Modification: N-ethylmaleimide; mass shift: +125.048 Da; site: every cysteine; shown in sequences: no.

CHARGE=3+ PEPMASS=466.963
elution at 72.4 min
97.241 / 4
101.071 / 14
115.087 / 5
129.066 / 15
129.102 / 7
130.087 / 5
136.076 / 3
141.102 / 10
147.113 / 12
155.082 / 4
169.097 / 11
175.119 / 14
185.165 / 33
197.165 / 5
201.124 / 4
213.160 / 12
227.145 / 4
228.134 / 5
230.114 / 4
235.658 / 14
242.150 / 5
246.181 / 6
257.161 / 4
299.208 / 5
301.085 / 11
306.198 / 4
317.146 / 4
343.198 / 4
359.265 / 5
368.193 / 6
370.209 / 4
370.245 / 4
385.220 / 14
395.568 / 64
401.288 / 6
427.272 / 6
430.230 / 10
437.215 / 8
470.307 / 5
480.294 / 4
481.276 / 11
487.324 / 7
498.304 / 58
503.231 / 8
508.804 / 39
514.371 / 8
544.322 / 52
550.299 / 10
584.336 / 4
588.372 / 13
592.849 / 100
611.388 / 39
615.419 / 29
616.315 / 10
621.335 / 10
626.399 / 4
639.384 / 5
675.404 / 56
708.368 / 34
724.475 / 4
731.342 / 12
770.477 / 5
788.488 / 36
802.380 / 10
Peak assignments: {"y1 +K": 147.113, "y2 +V": 246.181, "y3 +L": 359.265, "y4 +Q": 487.324, "y5 +T": 588.372, "y6 +S": 675.404, "y7 +L": 788.488, "b2 +KQ": 257.161, "b3 +Q": 385.220, "b4 +I": 498.304, "b5 +L": 611.388, "b5^2": 306.198, "b6 +L": 724.475, "y1-18": 129.102, "y1-17": 130.087, "y7-18": 770.477, "b3-17": 368.193, "b4-18": 480.294, "b4-17": 481.276, "a4": 470.307, "int(STQ)": 317.146, "int(TQL)": 343.198, "int(QQI)": 370.209, "int(LSTQ)": 430.230, "immonium Q": 101.071}
Putative peptide: KQQILLSTQLVK (99%)
Modifications: none
Formula: C63H115N17O18
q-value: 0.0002
Residues whose order the peaks leave open: K1-Q2

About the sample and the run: Organism(s): Drosophila melanogaster. The sample: strain: S2R+; material: cells; silac mix: Hakai knockdown (heavy) vs lacZ control knockdown (light), forward. The peptides come from proteins digested with trypsin. The spectra come from Q Exactive Plus, and fragmentation was by HCD.